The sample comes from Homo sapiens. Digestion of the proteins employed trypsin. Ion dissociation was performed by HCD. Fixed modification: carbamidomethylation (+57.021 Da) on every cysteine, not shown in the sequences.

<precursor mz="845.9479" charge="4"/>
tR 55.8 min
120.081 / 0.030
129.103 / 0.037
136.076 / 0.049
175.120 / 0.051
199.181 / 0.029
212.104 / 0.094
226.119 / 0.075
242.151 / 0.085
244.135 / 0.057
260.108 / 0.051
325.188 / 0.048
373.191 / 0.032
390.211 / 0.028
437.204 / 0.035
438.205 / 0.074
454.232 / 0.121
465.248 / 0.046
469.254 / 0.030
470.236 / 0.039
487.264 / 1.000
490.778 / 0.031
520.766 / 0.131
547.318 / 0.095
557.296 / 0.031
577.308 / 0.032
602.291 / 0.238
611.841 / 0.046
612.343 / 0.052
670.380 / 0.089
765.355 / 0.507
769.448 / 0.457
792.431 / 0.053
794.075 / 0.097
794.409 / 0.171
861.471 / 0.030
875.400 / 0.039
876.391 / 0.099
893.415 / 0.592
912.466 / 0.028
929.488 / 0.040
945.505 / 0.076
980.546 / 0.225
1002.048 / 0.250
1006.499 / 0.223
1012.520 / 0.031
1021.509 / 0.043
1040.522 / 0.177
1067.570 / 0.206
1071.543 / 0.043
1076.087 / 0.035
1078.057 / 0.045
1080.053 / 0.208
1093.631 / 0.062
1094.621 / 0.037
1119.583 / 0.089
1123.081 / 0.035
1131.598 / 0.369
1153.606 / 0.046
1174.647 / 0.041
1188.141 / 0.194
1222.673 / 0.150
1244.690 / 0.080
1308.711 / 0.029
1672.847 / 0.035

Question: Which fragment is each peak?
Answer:
- imm(Y), 136.076
- y1+, 175.120
- int PN, 212.104
- int QL, 242.151
- y4++, 244.135
- int MQ, 260.108
- int PNL, 325.188
- int LMQ, 373.191
- y3+, 390.211
- y7-H2O++, 438.205
- int PNLE, 454.232
- y4-H2O+, 469.254
- y4-NH3+, 470.236
- y4+, 487.264
- b9++, 490.778
- b10++, 547.318
- b5+, 557.296
- y5+, 602.291
- b11++, 611.841
- b11++ M+1, 612.343
- b6+, 670.380
- y6+, 765.355
- b7+, 769.448
- b21+++, 792.431
- y7-H2O+, 875.400
- y7-NH3+, 876.391
- y7+, 893.415
- y15-H2O++, 929.488
- b17++, 945.505
- b9+, 980.546
- b18++, 1002.048
- y8+, 1006.499
- b19++, 1067.570
- y18-NH3++, 1071.543
- y18++, 1080.053
- b10+, 1093.631
- y9+, 1119.583
- b20-NH3++, 1123.081
- b20++, 1131.598
- b21++, 1188.141
- b11+, 1222.673
- b22++, 1244.690
- b23++, 1308.711

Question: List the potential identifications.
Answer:
1. KGLEEIVPNLEPEGRDLLMQLLQYDPSQR (confidence 0.99)

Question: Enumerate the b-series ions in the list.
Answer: b5, b6, b7, b9, b10, b11, b17, b18, b19, b20, b21, b22 and b23.

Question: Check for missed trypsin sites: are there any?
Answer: 2, after K1 and R15.

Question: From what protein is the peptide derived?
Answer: Cyclin-dependent kinase 3 (CDK3, Q00526), residues 246 to 274.

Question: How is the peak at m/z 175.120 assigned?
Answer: m/z 175.120 is labelled y1+, which refers to the last residue (R), charge 1+.